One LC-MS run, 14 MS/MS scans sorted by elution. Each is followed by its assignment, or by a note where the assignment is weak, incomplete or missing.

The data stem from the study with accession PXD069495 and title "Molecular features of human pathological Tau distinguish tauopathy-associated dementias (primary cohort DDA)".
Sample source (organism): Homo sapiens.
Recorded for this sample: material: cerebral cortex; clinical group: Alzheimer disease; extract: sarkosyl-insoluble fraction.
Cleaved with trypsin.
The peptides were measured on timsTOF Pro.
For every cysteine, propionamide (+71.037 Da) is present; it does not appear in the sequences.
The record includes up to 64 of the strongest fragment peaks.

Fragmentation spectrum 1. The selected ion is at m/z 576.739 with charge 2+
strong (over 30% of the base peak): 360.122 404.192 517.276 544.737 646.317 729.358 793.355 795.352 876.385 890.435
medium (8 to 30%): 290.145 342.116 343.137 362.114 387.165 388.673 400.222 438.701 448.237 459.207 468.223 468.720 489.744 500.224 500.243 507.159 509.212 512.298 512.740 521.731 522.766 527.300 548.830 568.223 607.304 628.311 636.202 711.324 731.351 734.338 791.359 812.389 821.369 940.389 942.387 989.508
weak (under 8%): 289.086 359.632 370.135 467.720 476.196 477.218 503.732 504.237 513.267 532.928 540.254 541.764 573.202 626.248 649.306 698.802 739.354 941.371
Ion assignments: y2 (290.145) | b3-H2O (342.116) | b3 (360.122) | y3-NH3 (387.165) | y6-NH3(2+) (388.673) | y3 (404.192) | y4-NH3 (500.243) | b4 (507.159) | y4 (517.276) | prec-CH4SO(2+) (544.737) | prec-NH3(2+) (568.223) | y5-H2O (628.311) | b5 (636.202) | y5 (646.317) | y6-CH4SO (729.358) | y6 (793.355)
Match: [Formyl]-AEMM[Oxidation]ELNDR (probable)

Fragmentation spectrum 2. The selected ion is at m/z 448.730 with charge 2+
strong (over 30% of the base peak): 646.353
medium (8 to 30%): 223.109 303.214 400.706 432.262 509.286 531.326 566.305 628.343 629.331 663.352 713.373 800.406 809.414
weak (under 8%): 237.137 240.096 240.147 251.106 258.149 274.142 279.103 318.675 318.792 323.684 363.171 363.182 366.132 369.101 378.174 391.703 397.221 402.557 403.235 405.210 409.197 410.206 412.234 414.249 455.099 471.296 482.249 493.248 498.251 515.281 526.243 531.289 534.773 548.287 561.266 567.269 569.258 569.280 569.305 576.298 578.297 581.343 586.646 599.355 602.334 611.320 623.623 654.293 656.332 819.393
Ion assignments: a2 (223.109) | b2 (251.106) | y5(2+) (323.684) | b3 (366.132) | y3 (403.235) | y6(2+) (405.210) | y4 (531.326) | y5-H2O (628.343) | y5-NH3 (629.331) | y5 (646.353) | y6 (809.414)
Match: SYDKLN[Deamidated]R (probable)

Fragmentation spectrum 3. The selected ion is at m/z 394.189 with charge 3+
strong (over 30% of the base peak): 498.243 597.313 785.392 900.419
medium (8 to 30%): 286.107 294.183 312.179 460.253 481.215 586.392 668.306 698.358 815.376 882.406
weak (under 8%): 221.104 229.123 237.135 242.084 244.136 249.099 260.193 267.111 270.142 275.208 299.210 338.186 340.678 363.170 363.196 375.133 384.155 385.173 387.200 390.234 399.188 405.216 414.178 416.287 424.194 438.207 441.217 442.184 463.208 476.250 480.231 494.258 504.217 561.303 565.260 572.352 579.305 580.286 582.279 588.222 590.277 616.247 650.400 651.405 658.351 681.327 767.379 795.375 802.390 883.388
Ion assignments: b2 (229.123) | y2 (294.183) | a3 (338.186) | y6-H2O(2+) (399.188) | y3-H2O (405.216) | y4-H2O (476.250) | y4 (494.258) | y5 (668.306) | y6 (815.376)
Match: VEHFCAEFK (favoured)

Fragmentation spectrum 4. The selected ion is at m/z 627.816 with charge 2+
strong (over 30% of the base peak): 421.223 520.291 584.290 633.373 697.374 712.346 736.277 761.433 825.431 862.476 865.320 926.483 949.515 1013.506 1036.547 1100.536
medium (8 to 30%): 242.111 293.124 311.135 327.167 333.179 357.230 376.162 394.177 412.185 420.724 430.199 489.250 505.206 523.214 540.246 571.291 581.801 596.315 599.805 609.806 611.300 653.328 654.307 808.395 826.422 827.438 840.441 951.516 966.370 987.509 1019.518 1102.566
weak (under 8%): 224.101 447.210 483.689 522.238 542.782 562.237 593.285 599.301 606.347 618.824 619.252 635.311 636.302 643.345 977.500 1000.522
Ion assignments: b3-H2O (224.101) | b3 (242.111) | b4-H2O (311.135) | b5-H2O (412.185) | y3 (421.223) | b5 (430.199) | y4-CH4SO (520.291) | b6-H2O (540.246) | y4 (584.290) | y10(2+) (599.301) | y5-CH4SO (633.373) | b7-H2O (653.328) | b7-NH3 (654.307) | y5 (697.374) | y6-CH4SO (761.433) | y6-NH3 (808.395) | y6 (825.431) | y7-CH4SO (862.476) | y7 (926.483) | y8-CH4SO (949.515) | y8 (1013.506) | y9-CH4SO (1036.547) | y9 (1100.536)
Match: GPSSTQLYM[Oxidation]VR (secure)

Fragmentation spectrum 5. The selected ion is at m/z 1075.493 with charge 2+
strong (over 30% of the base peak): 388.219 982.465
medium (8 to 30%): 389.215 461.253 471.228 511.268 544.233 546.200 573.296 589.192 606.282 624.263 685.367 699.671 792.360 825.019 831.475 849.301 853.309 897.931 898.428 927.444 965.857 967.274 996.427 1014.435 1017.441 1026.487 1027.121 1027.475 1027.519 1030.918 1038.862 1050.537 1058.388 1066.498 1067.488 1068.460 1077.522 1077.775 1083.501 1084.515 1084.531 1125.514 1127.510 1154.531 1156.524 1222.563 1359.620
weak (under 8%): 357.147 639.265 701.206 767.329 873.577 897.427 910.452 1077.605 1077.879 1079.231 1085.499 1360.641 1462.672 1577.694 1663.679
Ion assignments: b4 (357.147) | y4 (388.219) | y6 (573.296) | b7 (624.263) | b9 (792.360) | y20(2+) (897.427) | y20(2+)+i (897.931) | y20(2+)+2i (898.428) | y22(2+) (982.465) | b11 (996.427) | y11 (1026.487) | prec-H2O(2+) (1066.498) | b12 (1067.488) | y12 (1083.501) | y13 (1154.531) | b17 (1462.672) | b18 (1577.694)
Match: GEP[Oxidation]GPP[Oxidation]GPAGFAGPP[Oxidation]GADGQP[Oxidation]GAK (outside chance)

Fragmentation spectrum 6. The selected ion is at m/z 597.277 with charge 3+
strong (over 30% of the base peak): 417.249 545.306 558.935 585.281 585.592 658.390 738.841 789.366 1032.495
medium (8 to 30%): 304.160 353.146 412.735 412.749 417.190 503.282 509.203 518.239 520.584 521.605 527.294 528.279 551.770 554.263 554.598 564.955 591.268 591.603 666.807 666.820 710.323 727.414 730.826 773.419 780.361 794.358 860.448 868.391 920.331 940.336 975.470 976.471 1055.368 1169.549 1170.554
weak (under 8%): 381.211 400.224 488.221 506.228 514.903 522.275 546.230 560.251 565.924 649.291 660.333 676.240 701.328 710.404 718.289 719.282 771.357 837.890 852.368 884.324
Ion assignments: y2 (304.160) | b4-H2O (353.146) | y3-NH3 (400.224) | y3 (417.249) | internal PTGSY (506.228) | b10(2+) (509.203) | y4-H2O (527.294) | y4-NH3 (528.279) | y4 (545.306) | y10(2+) (585.281) | prec-H2O(3+) (591.268) | prec-NH3(3+) (591.603) | y5 (658.390) | y11(2+) (666.807) | y12-H2O(2+) (701.328) | y12(2+) (710.323) | y13(2+) (738.841) | y6 (773.419) | y14-H2O(2+) (780.361) | y14(2+) (789.366) | y15(2+) (837.890) | y7 (860.448) | y8 (975.470) | y9 (1032.495) | y10 (1169.549) | y10+i (1170.554)
Match: DPTGSYHGDSDLQLER (secure)

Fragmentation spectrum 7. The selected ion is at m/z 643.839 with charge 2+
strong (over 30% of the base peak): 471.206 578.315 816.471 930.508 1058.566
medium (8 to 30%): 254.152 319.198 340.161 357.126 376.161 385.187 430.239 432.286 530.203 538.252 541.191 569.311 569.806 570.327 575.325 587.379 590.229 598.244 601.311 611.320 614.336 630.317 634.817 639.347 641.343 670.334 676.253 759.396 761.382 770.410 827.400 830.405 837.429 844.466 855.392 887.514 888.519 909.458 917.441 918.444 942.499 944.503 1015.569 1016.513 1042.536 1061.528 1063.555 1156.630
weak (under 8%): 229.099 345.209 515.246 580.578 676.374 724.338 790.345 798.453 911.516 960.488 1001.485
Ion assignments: b2 (229.099) | y3 (319.198) | internal PQN (340.161) | y4 (432.286) | b4 (471.206) | y10-H2O(2+) (569.311) | y10-NH3(2+) (569.806) | y10(2+) (578.315) | prec-H2O(2+) (634.817) | y7-H2O (798.453) | y7 (816.471) | b7 (855.392) | y8 (930.508) | y9 (1058.566)
Match: MPQNPCIIATK (secure)

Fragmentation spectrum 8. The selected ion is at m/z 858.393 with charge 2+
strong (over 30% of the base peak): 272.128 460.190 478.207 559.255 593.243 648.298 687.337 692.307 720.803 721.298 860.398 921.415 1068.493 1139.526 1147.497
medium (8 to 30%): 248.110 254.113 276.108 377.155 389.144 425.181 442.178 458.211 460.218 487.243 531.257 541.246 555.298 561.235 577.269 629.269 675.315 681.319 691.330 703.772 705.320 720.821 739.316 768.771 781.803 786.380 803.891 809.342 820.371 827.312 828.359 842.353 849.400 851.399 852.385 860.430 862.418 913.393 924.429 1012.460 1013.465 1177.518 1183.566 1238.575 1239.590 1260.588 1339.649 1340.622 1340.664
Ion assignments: a2 (248.110) | b3 (377.155) | b4-H2O (460.190) | y4 (478.207) | b5-H2O (559.255) | b5 (577.269) | y5 (593.243) | b6 (648.298) | y6 (692.307) | y7 (820.371) | prec-H2O(2+) (849.400) | y8 (921.415) | y9 (1068.493) | y10 (1139.526) | b11 (1238.575) | y12 (1339.649) | y12+i (1340.664)
Match: TCTTVAFTQVN[Deamidated]SEDK (probable)

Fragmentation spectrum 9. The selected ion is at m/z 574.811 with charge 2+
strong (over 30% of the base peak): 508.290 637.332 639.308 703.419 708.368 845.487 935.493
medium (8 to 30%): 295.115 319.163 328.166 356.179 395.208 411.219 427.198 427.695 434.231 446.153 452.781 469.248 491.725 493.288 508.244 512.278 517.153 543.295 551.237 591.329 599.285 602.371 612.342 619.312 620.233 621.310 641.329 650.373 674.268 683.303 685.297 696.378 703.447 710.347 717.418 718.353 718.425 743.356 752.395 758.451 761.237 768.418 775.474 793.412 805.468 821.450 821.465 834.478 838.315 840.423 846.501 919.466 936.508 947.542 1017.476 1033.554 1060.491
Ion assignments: y5(2+) (319.163) | b3 (328.166) | y3 (395.208) | y4 (508.290) | b5 (512.278) | y5-H2O (619.312) | y5 (637.332) | b6 (641.329) | y6 (708.368) | y7 (821.450) | y8 (935.493)
Match: VNNLAEIYGR (secure)

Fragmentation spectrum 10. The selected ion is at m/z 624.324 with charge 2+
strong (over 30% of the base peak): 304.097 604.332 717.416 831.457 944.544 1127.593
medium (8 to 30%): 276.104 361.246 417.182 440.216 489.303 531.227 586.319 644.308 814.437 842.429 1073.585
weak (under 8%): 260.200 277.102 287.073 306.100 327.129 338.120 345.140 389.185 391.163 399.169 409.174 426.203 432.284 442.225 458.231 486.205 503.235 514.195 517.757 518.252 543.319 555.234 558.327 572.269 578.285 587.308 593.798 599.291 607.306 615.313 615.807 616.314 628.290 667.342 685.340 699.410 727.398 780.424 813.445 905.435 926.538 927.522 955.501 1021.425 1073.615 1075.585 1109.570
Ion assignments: y2 (260.200) | a2 (276.104) | b2 (304.097) | internal N[Deamidated]GAT (345.140) | y3 (361.246) | a3 (389.185) | b3-H2O (399.169) | b3 (417.182) | y4 (432.284) | y5 (489.303) | b4-NH3 (514.195) | b4 (531.227) | y6-H2O (586.319) | y6-NH3 (587.308) | y6 (604.332) | prec-H2O(2+) (615.313) | prec-NH3(2+) (615.807) | a5 (616.314) | b5 (644.308) | y7-H2O (699.410) | y7 (717.416) | y8-H2O (813.445) | y8-NH3 (814.437) | y8 (831.457) | y9-H2O (926.538) | y9-NH3 (927.522) | y9 (944.544) | y10 (1073.585)
Match: CEININ[Deamidated]GATLK (secure)

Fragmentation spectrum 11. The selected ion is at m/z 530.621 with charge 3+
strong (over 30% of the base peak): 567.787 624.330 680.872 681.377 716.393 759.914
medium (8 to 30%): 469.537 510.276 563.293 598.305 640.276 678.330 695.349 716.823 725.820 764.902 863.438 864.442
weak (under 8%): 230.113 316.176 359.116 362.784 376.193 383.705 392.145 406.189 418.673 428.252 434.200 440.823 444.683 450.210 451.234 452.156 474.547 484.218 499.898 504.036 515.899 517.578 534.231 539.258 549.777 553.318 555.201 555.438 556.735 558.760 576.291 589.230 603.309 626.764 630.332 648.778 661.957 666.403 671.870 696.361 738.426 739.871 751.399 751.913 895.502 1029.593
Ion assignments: b3 (230.113) | y3-NH3 (434.200) | y3 (451.234) | y8(2+) (510.276) | y9(2+) (567.787) | y4 (598.305) | y10(2+) (624.330) | y11-H2O(2+) (671.870) | y5-NH3 (678.330) | y11(2+) (680.872) | y11(2+)+i (681.377) | y5 (695.349) | y12(2+) (716.393) | y13-NH3(2+) (751.399) | y13(2+) (759.914) | y7 (863.438) | b9 (895.502)
Match: ASALIDRPAPFFER (secure)

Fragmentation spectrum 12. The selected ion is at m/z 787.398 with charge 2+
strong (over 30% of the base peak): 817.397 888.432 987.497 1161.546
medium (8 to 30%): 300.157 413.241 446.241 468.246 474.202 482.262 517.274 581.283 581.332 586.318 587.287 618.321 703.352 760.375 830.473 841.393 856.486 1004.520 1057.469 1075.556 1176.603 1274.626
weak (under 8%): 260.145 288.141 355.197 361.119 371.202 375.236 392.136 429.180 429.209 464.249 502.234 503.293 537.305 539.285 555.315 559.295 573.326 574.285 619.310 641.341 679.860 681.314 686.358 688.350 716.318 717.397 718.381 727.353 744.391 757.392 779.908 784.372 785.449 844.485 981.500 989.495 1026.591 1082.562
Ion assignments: internal LC-CO (260.145) | internal LC (288.141) | b3 (300.157) | y4-H2O (371.202) | b4 (413.241) | y5-NH3 (429.209) | y5 (446.241) | y6 (517.274) | a5 (559.295) | y12(2+) (581.283) | b5 (587.287) | b6 (686.358) | y7 (703.352) | b7 (757.392) | y8 (760.375) | y9 (817.397) | y10 (888.432) | y11 (987.497) | y12 (1161.546) | y13 (1274.626)
Match: DAILCVAGGWAGGNAK (secure)

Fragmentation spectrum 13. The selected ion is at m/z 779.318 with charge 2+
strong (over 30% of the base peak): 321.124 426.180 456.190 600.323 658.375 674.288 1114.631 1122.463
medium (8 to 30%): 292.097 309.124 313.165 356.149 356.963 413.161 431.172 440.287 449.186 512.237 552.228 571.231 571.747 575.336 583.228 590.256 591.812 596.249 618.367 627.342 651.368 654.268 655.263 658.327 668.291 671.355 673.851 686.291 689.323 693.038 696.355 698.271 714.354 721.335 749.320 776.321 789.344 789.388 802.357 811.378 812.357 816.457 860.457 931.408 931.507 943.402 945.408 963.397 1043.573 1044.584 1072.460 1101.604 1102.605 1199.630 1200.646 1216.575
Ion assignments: y3 (321.124) | y4-H2O (431.172) | y4 (449.186) | y5 (596.249) | b6 (776.321) | y10 (1122.463)
Match: FCNPGWDAFQGAC (probable)

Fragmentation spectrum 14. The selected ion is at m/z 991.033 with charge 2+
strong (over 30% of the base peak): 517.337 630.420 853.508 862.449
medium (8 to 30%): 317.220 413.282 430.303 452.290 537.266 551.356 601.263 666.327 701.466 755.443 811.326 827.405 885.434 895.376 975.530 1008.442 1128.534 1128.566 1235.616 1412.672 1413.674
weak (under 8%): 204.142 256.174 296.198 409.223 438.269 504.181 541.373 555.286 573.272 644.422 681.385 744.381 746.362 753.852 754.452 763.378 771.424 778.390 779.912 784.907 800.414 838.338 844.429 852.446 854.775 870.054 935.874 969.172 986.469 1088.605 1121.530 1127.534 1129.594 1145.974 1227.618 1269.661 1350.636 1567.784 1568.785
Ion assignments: -
Match: no peptide assigned